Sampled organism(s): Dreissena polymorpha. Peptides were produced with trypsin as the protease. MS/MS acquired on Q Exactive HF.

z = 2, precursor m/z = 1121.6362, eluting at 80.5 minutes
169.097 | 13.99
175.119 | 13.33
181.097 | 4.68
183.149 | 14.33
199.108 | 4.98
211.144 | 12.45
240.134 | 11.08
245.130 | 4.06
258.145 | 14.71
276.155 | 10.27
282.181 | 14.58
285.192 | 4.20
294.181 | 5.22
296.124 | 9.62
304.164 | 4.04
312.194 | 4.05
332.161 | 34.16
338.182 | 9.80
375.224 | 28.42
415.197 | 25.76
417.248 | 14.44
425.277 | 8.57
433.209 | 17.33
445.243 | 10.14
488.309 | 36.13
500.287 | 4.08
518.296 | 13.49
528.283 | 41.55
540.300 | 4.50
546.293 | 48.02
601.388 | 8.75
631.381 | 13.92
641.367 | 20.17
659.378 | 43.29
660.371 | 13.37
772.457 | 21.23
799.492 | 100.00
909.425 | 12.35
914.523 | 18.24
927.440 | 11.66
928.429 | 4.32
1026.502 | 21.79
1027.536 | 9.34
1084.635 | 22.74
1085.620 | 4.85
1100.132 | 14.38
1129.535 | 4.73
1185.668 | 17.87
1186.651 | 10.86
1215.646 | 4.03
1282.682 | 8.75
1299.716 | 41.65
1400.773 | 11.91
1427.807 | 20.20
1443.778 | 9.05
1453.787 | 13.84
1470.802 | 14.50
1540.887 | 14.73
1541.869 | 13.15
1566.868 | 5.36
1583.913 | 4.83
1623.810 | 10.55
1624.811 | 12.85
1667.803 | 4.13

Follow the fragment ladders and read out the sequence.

The precursor has m/z 1121.6362 and charge 2+, which gives a neutral mass of 2241.258 Da.

y series, C-terminal residue first, counted from water plus a proton (19.018):
y2 276.155: +257.137 = a mass that would fit E + K, or R + T
y3 375.224: +99.069 = V
y4 488.309: +113.085 = L/I
y5 601.388: +113.079 = L/I
y7 799.492: +198.104 = a mass that would fit P + T
y8 914.523: +115.031 = D
y10 1084.635: +170.112 = a mass that would fit A + V, or G + L/I
y11 1185.668: +101.033 = T
y12 1299.716: +114.048 = N
y13 1470.802: +171.086 = K(+43.01)
End of the y ladder to MH+: 771.46 = an unread stretch

b series read N-terminus first; origin at a proton (1.007):
b2 211.144: +210.137 = a mass that would fit L/I + P
b3 282.181: +71.037 = A
b4 445.243: +163.062 = Y
b5 546.293: +101.050 = T
b6 659.378: +113.085 = L/I
b7 772.457: +113.079 = L/I
b(n) 1443.778: +671.321 = an unread stretch

Result: <210.137>AYTLLK(carb)NT<170.112>D<198.104>LLV<257.137>, incomplete where a mass is shown. L is written for L/I.

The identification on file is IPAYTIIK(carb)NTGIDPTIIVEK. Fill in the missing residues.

- IP: calculated 210.137, observed 210.137
- GI: calculated 170.106, observed 170.112
- PT: calculated 198.100, observed 198.104
- EK: calculated 257.138, observed 257.137
The peptide's calculated mass is 2241.262 Da.

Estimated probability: 90%
Explained peaks:
  799.492 y7
  546.293 b5
  659.378 b6
  1299.716 y12
  528.283 b5-H2O
  488.309 y4
  332.161 int(PAY)
  375.224 y3
  1084.635 y10
  772.457 b7
  641.367 b6-H2O
  914.523 y8
  1185.668 y11
  433.209 int(PAYT)
  258.145 y2-H2O
  282.181 b3
  1470.802 y13
  417.248 a4
  183.149 a2
  169.097 int(PA)
  631.381 a6
  1453.787 y13-NH3
  518.296 a5
  211.144 b2
  276.155 y2
  445.243 b4
  1443.778 b13
  601.388 y5
  1282.682 y12-NH3
  425.277 int(PTII)
  1566.868 y14-NH3
  294.181 int(PTI-H2O)
  199.108 int(PT)
  1583.913 y14
  181.097 int(PT-H2O)
  285.192 int(IK(carb))
  312.194 int(PTI)